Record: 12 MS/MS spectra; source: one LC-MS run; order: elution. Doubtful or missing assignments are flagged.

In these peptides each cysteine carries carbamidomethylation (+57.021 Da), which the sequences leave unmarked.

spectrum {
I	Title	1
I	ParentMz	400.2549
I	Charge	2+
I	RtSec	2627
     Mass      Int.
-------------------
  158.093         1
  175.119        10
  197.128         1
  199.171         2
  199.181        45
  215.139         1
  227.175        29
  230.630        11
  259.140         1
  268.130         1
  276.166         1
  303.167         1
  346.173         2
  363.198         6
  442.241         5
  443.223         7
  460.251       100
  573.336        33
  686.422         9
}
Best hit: LLIPSTR (99%)
Calculated monoisotopic mass: 798.4963 Da
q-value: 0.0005
Peak labels:
y4: 460.251
a2: 199.181
y5: 573.336
b2: 227.175
y4(2+): 230.630
y1: 175.119
y6: 686.422
y4-NH3: 443.223
y3: 363.198
y4-H2O: 442.241
y3-NH3: 346.173
y1-NH3: 158.093
y2: 276.166
y2-NH3: 259.140

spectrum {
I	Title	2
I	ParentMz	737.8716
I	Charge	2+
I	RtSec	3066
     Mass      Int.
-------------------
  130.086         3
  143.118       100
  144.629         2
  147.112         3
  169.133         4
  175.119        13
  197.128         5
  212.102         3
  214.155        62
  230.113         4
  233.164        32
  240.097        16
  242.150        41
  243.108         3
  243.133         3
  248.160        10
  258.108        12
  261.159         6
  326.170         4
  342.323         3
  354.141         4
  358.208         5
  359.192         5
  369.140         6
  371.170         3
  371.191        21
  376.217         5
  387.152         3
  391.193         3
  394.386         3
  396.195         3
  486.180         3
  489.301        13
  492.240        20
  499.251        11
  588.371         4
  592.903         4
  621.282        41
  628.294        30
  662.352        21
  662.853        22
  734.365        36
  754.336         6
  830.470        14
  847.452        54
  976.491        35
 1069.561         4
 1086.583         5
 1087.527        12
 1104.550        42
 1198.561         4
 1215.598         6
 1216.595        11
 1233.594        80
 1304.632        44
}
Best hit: LQEQEKERQMR (50%)
Peak labels:
y9: 1233.594
a2: 214.155
y6: 847.452
y8: 1104.550
b2: 242.150
y7: 976.491
b5: 628.294
b3: 371.191
int(QE-H2O): 240.097
y1: 175.119
y8-NH3: 1087.527
int(QE): 258.108
b4: 499.251
y9-H2O: 1215.598
int(EQE-H2O): 369.140
int(QE-CO): 230.113
int(EQE): 387.152

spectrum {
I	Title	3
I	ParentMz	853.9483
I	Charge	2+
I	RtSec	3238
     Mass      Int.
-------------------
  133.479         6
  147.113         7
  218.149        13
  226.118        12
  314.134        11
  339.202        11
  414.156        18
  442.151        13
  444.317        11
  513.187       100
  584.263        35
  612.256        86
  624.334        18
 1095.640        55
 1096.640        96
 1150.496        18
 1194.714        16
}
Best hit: GSCHAVPDTPQILLAK (90%)
Calculated monoisotopic mass: 1705.8821 Da
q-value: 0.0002
Species: Mus musculus
Peak labels:
b5: 513.187
b6: 612.256
y10: 1095.640
a6: 584.263
a4: 414.156
b11: 1150.496
y11: 1194.714
y2: 218.149
b4: 442.151
int(PQ): 226.118
y4: 444.317
int(PDT): 314.134
int(PQI): 339.202
y1: 147.113

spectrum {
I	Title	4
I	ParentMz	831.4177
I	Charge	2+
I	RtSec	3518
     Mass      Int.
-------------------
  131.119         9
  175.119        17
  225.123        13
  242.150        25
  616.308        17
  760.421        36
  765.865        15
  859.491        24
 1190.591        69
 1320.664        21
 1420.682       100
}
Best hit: LQTESEDVTLELER (90%)
Calculated monoisotopic mass: 1660.8156 Da
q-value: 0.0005
Species: Mus musculus
Peak labels:
y12: 1420.682
y10: 1190.591
y6: 760.421
b2: 242.150
y7: 859.491
y1: 175.119
y13-H2O(2+): 765.865
b2-NH3: 225.123

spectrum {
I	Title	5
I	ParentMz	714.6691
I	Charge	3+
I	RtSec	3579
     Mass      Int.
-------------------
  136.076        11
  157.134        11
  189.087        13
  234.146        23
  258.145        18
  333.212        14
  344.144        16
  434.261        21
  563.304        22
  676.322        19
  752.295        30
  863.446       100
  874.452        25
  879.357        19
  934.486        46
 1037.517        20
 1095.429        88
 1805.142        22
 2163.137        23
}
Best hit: SEM[Oxidation]KMEIDDLASNVETVSK (55%); alternatively SEMKM[Oxidation]EIDDLASNVETVSK (35%)
Species: Mus musculus
Peak labels, taking the likeliest candidate:
y8: 863.446
b9: 1095.429
y9: 934.486
b6: 752.295
y2: 234.146
y5: 563.304
y4: 434.261
int(IDD): 344.144
y3: 333.212
a2: 189.087

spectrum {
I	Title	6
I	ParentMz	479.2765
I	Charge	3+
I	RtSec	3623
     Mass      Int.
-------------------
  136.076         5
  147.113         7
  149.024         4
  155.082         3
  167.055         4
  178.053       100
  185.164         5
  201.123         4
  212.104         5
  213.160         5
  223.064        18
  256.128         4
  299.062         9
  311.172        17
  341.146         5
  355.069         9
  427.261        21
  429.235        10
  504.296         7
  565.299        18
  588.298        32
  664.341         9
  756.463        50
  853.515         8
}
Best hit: VLDTPGPPVNVTVK (90%)
Calculated monoisotopic mass: 1434.8082 Da
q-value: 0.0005
Species: Mus musculus
Peak labels:
y7: 756.463
y8(2+): 427.261
b6-H2O: 565.299
int(PVN): 311.172
b4: 429.235
y8: 853.515
y1: 147.113
y10(2+): 504.296
b2: 213.160
a2: 185.164
int(TPG): 256.128

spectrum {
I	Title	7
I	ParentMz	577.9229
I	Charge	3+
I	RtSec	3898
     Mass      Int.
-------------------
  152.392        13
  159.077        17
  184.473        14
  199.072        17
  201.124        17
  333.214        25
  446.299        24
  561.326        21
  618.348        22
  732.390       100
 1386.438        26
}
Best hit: AAFDM[Oxidation]FDADGGGDISVK (90%)
Calculated monoisotopic mass: 1730.7458 Da
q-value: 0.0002
Species: Mus musculus
Peak labels:
y8: 732.390
y3: 333.214
y4: 446.299
y6: 618.348
y5: 561.326
int(IS): 201.124

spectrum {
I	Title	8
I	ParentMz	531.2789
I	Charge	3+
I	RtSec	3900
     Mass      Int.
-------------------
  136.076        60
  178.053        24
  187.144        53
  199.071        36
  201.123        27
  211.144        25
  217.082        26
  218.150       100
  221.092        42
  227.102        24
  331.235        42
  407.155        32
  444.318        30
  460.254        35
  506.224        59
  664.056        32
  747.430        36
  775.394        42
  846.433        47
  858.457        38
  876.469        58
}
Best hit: YGVGEPLESESLIAK (99%)
Calculated monoisotopic mass: 1590.8141 Da
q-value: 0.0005
Species: Mus musculus
Peak labels:
y2: 218.150
imm(Y): 136.076
b5: 506.224
y8: 876.469
y3: 331.235
b2: 221.092
y8-H2O: 858.457
y7: 747.430
int(ES-H2O): 199.071
y4: 444.318
y2-NH3: 201.123
int(ES): 217.082
int(PL): 211.144
int(EP): 227.102

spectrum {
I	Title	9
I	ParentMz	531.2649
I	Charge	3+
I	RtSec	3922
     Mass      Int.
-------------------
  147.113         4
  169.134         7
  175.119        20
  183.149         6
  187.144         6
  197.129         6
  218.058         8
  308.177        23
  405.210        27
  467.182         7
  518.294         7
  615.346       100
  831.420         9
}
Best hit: GCFTPVVTDPITER (90%)
Calculated monoisotopic mass: 1590.7712 Da
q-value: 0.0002
Peak labels:
y5: 615.346
y3: 405.210
y5(2+): 308.177
y1: 175.119
y7: 831.420
b2: 218.058
int(PV-CO): 169.134
y4: 518.294
int(PV): 197.129

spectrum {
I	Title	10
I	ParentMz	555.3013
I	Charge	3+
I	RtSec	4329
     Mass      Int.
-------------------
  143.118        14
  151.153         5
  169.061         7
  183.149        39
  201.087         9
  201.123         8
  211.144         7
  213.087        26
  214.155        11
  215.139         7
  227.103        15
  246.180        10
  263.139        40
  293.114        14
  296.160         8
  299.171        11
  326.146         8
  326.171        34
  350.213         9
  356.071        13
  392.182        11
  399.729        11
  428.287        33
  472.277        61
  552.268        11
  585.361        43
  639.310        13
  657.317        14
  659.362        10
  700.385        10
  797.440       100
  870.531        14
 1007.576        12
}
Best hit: EAIGQGTPIPDLPEVK (90%)
Calculated monoisotopic mass: 1662.8829 Da
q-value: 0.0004
Peak labels:
y7: 797.440
y4: 472.277
y5: 585.361
int(PI-CO): 183.149
int(IPD): 326.171
int(PD): 213.087
int(PE): 227.103
b7: 657.317
b7-H2O: 639.310
y9: 1007.576
int(PDLPE): 552.268
int(IGQ): 299.171
y2: 246.180
y6: 700.385
b2: 201.087
b3-H2O: 296.160
int(PI): 211.144

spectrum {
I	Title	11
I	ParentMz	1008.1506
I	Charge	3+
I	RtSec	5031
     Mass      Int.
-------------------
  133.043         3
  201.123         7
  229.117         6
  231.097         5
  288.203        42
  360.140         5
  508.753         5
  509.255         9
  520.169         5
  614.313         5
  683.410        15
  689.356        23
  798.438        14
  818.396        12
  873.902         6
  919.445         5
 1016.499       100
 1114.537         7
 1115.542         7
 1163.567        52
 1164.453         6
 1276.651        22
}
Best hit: DLLNKVDSDNLCTEEIFPTEGAGTDLR (90%)
Calculated monoisotopic mass: 3021.4237 Da
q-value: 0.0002
Species: Mus musculus
Peak labels:
y10: 1016.499
y11: 1163.567
y2: 288.203
y7: 689.356
y12: 1276.651
b6: 683.410
b7: 798.438
y8: 818.396
b10+i: 1115.542
b10: 1114.537
a2: 201.123
b15(2+): 873.902
b2: 229.117
y9: 919.445
int(CTEE): 520.169
y10(2+): 508.753
int(TEE): 360.140
b11(2+): 614.313
int(TE): 231.097
imm(C(cam)): 133.043

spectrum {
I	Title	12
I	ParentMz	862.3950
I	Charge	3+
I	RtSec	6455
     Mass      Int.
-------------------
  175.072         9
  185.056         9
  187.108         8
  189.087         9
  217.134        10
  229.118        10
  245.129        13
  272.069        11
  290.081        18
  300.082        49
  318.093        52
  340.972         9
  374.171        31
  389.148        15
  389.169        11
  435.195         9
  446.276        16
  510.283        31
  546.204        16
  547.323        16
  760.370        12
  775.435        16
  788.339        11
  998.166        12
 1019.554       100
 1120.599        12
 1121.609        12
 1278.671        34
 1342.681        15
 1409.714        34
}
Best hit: DSDVELECEVMGTTPFEVTWLK (90%)
Calculated monoisotopic mass: 2584.1713 Da
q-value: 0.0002
Species: Mus musculus
Peak labels:
y8: 1019.554
b3: 318.093
b3-H2O: 300.082
y11: 1278.671
y12: 1409.714
int(PFE): 374.171
y8(2+): 510.283
int(EC): 290.081
y4: 547.323
b5: 546.204
y6: 775.435
y3: 446.276
int(CEV): 389.148
int(PF): 245.129
y9+i: 1121.609
y9: 1120.599
int(PFEVTW): 760.370
int(EC-H2O): 272.069
int(VE): 229.118
int(PF-CO): 217.134
a2: 175.072
b2-H2O: 185.056

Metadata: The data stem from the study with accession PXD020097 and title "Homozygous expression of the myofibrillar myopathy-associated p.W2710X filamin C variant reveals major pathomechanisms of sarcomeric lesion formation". The specimen is from Mus musculus. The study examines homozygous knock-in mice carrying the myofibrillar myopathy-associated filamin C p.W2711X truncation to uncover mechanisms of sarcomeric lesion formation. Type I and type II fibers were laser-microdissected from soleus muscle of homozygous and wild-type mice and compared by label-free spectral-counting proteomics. Conditions of this sample: material: soleus muscle fiber sarcoplasm, laser-microdissected; extract: tryptic digest. The sample was digested using trypsin. Spectrometer: Q Exactive.